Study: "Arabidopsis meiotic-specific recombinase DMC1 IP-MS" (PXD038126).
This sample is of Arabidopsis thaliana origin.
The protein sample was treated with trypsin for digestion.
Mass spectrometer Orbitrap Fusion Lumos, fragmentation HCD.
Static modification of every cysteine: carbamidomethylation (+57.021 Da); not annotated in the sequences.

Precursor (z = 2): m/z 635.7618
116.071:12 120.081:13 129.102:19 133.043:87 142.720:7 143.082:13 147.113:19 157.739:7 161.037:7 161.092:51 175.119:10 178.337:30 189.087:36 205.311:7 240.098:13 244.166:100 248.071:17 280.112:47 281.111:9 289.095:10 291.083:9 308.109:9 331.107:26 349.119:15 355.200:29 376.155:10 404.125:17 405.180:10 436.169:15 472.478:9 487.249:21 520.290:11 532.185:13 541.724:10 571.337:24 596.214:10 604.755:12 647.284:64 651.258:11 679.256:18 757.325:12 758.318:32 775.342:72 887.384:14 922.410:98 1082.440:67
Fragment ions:
mz,ion
120.081,imm(F)
129.102,y1-H2O
133.043,imm(C(cam))
147.113,y1
161.092,a2
189.087,b2
244.166,y2
248.071,int. SC
280.112,int. CF-CO
289.095,int. QC
308.109,int. CF
331.107,b3-H2O
349.119,b3
355.200,y3-H2O
404.125,int. CNE
436.169,int. CFQ
487.249,y4
532.185,int. QCNE
541.724,y8++
647.284,y5
757.325,y6-H2O
758.318,y6-NH3
775.342,y6
922.410,y7
1082.440,y8
Best candidate: TSCFQCNEPK
Confidence in the match: 99%
Runners-up: none found
Precursor error: -2.2 ppm; Matched intensity: 78%; Bonds covered: 7 of 9; Observed mass: 1269.509 Da